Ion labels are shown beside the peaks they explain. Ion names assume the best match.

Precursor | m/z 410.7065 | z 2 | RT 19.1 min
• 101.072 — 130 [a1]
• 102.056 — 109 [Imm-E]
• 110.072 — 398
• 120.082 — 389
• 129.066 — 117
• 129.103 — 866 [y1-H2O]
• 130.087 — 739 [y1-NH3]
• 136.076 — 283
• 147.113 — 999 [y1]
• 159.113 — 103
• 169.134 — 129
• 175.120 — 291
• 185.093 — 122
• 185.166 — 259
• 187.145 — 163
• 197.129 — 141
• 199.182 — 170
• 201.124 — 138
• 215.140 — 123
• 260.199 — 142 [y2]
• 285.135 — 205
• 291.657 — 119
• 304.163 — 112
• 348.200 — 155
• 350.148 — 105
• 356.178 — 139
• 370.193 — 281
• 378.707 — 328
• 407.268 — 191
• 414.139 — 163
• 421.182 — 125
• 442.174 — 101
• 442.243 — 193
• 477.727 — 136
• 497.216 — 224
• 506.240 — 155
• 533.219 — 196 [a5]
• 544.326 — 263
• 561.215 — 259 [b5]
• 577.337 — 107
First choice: QEESSLK
Chance of being right: 0.45
Runners-up: QSSEEIK 0.15
Different peptides fit this precursor.

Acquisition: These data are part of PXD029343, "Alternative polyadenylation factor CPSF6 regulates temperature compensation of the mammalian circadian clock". Derived from Homo sapiens. Experimental condition: strain: U-2 OS; material: cells. The sample was digested using trypsin. Measured on Q Exactive HF (HCD).